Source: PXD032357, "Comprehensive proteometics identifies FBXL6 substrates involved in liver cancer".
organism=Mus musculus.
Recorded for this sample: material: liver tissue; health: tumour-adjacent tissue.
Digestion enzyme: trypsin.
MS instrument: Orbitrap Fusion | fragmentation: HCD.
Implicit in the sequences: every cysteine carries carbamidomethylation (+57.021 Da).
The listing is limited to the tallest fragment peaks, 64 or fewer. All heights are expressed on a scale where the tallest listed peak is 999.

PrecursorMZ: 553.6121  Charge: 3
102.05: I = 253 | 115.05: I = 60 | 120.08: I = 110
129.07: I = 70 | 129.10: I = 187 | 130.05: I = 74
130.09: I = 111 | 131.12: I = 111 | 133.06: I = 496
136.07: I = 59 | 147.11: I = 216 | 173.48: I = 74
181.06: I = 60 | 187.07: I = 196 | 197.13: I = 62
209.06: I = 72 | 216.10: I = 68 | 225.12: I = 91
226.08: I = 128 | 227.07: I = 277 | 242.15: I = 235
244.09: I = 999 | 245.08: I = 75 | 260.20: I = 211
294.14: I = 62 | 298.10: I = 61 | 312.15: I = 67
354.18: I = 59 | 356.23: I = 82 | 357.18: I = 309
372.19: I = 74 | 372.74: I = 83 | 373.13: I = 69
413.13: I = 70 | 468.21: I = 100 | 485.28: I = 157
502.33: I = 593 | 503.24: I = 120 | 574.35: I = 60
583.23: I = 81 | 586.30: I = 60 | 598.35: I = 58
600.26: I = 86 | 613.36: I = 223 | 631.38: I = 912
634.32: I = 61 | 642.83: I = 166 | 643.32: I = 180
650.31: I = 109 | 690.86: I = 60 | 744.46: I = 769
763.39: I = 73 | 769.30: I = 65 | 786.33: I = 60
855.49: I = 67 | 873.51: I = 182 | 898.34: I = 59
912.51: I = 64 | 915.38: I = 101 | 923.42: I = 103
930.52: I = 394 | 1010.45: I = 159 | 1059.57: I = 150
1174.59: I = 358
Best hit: DQLQDEGELEK(gg)IK
Probability: 95%
Next best: none found
Modifications: a diglycine remnant of ubiquitin on K11
Monoisotopic mass: 1657.8159 Da
Precursor error: -0.9 ppm
Intensity explained: 79%
Backbone bonds with an ion: 11 of 12
Taxon: Mus musculus
Observed mass: 1657.814 Da
Order taken from the database: D1-Q2
Explained peaks:
* 102.05 = immonium E
* 129.10 = y1-H2O
* 130.09 = y1-NH3
* 147.11 = y1
* 187.07 = EG internal
* 216.10 = a2
* 226.08 = b2-H2O
* 227.07 = b2-NH3
* 242.15 = QL internal
* 244.09 = b2
* 245.08 = DE internal
* 260.20 = y2
* 354.18 = EK(gg)-H2O internal
* 356.23 = K(gg)I internal
* 357.18 = b3
* 372.19 = EK(gg) internal
* 372.74 = y5(2+)
* 373.13 = QDE internal
* 468.21 = b4-NH3
* 502.33 = y3
* 583.23 = b5-NH3
* 598.35 = LEK(gg)I internal
* 600.26 = b5
* 613.36 = y4-H2O
* 631.38 = y4
* 642.83 = y10-H2O(2+)
* 643.32 = y10-NH3(2+)
* 744.46 = y5
* 763.39 = y12-H2O(2+)
* 769.30 = b7-NH3
* 786.33 = b7
* 855.49 = y6-H2O
* 873.51 = y6
* 898.34 = b8-NH3
* 912.51 = y7-H2O
* 915.38 = b8
* 930.52 = y7
* 1010.45 = b9-H2O
* 1059.57 = y8
* 1174.59 = y9